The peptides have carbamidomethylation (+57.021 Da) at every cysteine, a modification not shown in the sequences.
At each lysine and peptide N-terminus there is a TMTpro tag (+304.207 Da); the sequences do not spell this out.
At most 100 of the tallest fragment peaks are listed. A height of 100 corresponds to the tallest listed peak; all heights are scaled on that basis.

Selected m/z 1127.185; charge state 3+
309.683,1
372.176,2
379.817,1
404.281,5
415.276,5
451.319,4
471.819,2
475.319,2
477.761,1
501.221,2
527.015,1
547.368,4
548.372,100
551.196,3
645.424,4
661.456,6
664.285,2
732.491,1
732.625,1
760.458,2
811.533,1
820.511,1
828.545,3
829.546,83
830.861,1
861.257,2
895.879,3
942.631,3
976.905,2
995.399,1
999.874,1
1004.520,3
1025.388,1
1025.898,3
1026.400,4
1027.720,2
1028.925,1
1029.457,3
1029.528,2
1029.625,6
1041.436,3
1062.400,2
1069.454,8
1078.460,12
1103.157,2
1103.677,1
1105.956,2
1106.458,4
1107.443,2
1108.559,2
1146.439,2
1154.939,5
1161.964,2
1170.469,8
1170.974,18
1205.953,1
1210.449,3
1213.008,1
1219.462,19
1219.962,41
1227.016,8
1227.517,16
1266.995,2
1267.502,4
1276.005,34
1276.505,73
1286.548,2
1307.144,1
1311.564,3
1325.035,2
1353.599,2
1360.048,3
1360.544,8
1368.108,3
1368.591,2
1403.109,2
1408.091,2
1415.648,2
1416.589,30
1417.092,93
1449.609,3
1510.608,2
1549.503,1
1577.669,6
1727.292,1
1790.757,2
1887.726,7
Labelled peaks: int EEL (372.18), b1+ (404.28), y5++ (415.28), y1+ (451.32), y6++ (471.82), b2+ (475.32), int EEEL (501.22), y2+ (548.37), int EYEE (551.20), b4+ (645.42), y3+ (661.46), y4+ (732.49), b5+ (760.46), y5+ (829.55), y6+ (942.63), b7+ (1004.52), b9+ (1286.55), b10+ (1449.61), b11+ (1577.67), b13+ (1887.73)
First choice: VAAVDDES(+79.97)DYQT(+79.97)EYEEELPAIPK
Match probability: 75%
Also possible: VAAVDDES(+79.97)DYQTEY(+79.97)EEELPAIPK (confidence 10%); VAAVDDESDY(+79.97)QT(+79.97)EYEEELPAIPK (confidence 5%)
The fragments leave the site open.
From protein: Patatin-like phospholipase domain-containing protein 7 (Pnpla7, A2AJ88)
Taxon: Mus musculus

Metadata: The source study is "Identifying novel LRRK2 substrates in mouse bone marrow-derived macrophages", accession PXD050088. Sample organism: Mus musculus. Sample conditions: material: bone marrow-derived macrophages. Peptides were produced with trypsin as the protease. Instrument and fragmentation method: Orbitrap Eclipse, CID.